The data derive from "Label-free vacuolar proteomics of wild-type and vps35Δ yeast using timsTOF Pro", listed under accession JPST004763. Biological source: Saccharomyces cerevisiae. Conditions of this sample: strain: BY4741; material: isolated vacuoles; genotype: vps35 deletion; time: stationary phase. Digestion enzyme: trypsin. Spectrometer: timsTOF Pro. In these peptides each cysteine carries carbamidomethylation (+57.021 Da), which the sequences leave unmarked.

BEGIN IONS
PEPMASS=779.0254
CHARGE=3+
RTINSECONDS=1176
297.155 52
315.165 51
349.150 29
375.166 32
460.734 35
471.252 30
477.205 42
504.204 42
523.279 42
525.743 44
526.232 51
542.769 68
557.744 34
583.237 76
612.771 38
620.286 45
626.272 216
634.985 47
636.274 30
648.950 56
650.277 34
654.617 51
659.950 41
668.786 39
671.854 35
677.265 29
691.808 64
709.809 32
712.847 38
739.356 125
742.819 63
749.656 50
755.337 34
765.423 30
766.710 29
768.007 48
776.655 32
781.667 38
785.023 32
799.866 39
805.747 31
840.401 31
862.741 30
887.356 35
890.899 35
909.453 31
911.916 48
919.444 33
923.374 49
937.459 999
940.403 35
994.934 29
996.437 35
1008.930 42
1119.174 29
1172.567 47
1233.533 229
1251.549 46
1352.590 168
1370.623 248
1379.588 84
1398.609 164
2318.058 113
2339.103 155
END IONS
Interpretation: VGYFSMHDINSFPTESGFATK, probability 0.90
Elemental formula: C106H151N25O33S; Calculated mass: 2334.0627 Da; Matched intensity: 46%; Bonds covered: 7 of 20; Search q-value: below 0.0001; Species: Saccharomyces cerevisiae
Peaks accounted for:
  297.155 y6-NH3^2
  315.165 internal INS
  349.150 internal NSF
  523.279 y5
  525.743 b9^2
  542.769 y10^2
  626.272 b11^2
  739.356 y7
  840.401 y8
  919.444 y9-H2O
  937.459 y9
  1008.930 b18^2
  1233.533 b11-H2O
  1251.549 b11
  1398.609 b12